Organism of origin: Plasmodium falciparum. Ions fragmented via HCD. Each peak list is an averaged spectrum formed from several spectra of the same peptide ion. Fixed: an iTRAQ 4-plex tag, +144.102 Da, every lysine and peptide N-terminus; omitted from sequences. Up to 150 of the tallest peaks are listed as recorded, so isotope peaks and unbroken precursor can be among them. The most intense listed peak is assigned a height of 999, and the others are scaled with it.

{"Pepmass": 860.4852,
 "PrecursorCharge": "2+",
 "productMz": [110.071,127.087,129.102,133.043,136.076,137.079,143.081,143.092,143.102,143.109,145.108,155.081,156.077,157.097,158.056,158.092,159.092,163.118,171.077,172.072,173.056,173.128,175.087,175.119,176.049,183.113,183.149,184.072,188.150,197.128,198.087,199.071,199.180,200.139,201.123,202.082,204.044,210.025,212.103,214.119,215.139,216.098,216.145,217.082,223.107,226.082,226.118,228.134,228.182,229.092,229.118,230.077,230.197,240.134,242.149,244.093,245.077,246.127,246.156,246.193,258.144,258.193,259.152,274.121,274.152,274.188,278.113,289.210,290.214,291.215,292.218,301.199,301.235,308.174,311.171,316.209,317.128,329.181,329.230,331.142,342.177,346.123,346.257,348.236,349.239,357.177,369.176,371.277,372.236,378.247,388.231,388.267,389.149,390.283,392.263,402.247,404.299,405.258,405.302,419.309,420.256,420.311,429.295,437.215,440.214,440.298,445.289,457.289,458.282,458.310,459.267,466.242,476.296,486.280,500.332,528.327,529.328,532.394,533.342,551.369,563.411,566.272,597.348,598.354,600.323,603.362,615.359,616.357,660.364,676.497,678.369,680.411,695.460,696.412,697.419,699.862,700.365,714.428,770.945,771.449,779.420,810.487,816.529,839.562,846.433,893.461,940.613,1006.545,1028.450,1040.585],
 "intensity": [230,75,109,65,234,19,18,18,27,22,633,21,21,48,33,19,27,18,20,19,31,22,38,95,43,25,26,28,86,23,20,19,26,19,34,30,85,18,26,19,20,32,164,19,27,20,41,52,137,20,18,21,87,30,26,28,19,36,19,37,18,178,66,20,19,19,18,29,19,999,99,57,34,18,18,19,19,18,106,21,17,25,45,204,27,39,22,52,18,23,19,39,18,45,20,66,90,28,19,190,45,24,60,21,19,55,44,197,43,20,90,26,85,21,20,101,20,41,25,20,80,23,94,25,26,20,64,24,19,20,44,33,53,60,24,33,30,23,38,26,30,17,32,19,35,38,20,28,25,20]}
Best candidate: ALQASVLNTW(ox)QGK [99%]
Elemental formula: C71[13C]6H126N20[15N]2O22
Explained intensity: 45%
Residues whose order the peaks leave open: none
Peak annotations: y1 (291.215); y2 (348.236); y3 (476.296); y4 (678.369); y5 (779.420); y6 (893.461); y7 (1006.545); b1 (216.145); b2 (329.230); b3 (457.289); b4 (528.327); b5 (615.359); b6 (714.428); y1-NH3 (274.188); y3-H2O (458.282); y3-NH3 (459.267); y4-H2O (660.364); b5-H2O (597.348); b6-H2O (696.412); b7-NH3 (810.487); a1 (188.150); a2 (301.235); a3 (429.295); a4 (500.332); internal ASV-H2O (240.134); internal ASV (258.144); internal LNT-H2O (311.171); internal LNT (329.181); immonium W (159.092); tag ion (145.108); y1 isotope (292.218); y2 isotope (349.239); b4 isotope (529.328); b5-H2O isotope (598.354); b5 isotope (616.357); b6-H2O isotope (697.419)